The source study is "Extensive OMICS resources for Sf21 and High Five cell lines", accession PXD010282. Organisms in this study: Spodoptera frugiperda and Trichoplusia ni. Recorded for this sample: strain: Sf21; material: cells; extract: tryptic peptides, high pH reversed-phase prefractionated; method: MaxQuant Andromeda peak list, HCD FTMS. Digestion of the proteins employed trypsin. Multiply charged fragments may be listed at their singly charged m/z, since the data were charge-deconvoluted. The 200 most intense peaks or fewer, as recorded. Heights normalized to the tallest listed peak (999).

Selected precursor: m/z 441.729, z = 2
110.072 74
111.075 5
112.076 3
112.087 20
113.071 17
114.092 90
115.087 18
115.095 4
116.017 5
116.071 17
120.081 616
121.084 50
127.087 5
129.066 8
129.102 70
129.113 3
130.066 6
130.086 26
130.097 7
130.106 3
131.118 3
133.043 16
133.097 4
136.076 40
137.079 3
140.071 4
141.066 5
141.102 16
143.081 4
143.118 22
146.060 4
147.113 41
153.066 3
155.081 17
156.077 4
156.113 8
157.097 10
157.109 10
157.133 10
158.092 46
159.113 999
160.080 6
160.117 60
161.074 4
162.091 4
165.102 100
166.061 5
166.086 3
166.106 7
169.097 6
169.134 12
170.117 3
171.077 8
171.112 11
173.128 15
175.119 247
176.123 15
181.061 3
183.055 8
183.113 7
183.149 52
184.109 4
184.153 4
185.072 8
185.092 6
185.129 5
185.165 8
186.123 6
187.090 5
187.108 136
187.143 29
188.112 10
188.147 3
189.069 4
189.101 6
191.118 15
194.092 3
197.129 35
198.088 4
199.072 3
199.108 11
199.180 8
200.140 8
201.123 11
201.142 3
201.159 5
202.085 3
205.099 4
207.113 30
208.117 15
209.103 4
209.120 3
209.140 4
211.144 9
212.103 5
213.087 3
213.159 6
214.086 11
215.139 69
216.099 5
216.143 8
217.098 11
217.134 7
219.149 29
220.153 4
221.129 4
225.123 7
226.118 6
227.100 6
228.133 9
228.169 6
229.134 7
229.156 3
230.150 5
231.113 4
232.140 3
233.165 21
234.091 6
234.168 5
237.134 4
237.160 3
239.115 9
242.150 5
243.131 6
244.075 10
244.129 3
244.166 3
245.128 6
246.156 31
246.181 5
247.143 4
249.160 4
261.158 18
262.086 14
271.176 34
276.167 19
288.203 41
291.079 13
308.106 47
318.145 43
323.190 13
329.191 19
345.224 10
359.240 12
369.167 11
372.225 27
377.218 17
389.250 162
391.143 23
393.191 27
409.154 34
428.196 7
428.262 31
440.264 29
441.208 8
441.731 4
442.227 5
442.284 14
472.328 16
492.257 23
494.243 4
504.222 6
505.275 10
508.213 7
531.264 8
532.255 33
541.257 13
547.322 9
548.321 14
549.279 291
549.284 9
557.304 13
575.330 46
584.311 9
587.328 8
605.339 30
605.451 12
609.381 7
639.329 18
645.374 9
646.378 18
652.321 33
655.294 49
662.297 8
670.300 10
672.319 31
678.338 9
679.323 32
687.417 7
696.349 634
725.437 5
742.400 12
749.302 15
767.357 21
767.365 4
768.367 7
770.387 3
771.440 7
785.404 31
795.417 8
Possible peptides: {"SVFC[Carbamidomethyl]TLR": "secure"}
Chemical formula: C38H63N11O11S
Backbone bonds with an ion: 6 of 6
Neutral mass: 881.443 Da
Residues the ladder does not order: none
Fragment ions:
imm. R-17: 112.087
imm. F: 120.081
imm. F+i: 121.084
imm. R: 129.113
imm. C(cam): 133.043
y1-18: 157.109
y1-17: 158.092
a2: 159.113
a2+i: 160.117
b2-18: 169.097
y1: 175.119
y1+i: 176.123
b2: 187.108
TL-28 internal: 187.143
b2+i: 188.112
TL-28 internal+i: 188.147
TL-18 internal: 197.129
TL internal: 215.139
TL internal+i: 216.143
VF-28 internal: 219.149
VF-28 internal+i: 220.153
C[Carbamidomethyl]T-28 internal: 234.091
C[Carbamidomethyl]T-18 internal: 244.075
VF internal: 247.143
C[Carbamidomethyl]T internal: 262.086
y2-17: 271.176
y2: 288.203
FC[Carbamidomethyl] internal: 308.106
y3-17: 372.225
y3: 389.250
FC[Carbamidomethyl]T-18 internal: 391.143
FC[Carbamidomethyl]T internal: 409.154
prec(2+): 441.731
y4-17: 532.255
y4: 549.279
y5-18: 678.338
y5-17: 679.323
y5: 696.349
y6: 795.417